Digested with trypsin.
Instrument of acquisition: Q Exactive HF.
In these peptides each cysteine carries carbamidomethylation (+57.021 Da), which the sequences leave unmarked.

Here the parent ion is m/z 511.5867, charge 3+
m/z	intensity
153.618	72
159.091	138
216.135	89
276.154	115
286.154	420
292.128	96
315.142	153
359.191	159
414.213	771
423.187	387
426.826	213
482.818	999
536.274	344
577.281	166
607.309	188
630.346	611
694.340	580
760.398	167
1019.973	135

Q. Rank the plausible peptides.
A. VWQYYVSAIM[Oxidation]EK
ID confidence: 99%

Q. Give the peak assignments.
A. 159.091 immonium W, 276.154 y2, 286.154 b2, 292.128 QY internal, 315.142 WQ internal, 359.191 y3-64, 414.213 b3, 423.187 y3, 536.274 y4, 607.309 y5, 630.346 y6-64, 694.340 y6

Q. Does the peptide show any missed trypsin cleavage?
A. Zero missed sites.

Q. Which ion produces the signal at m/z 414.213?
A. Identity of m/z 414.213: b3 - the first 3 residues (VWQ), charge 1+.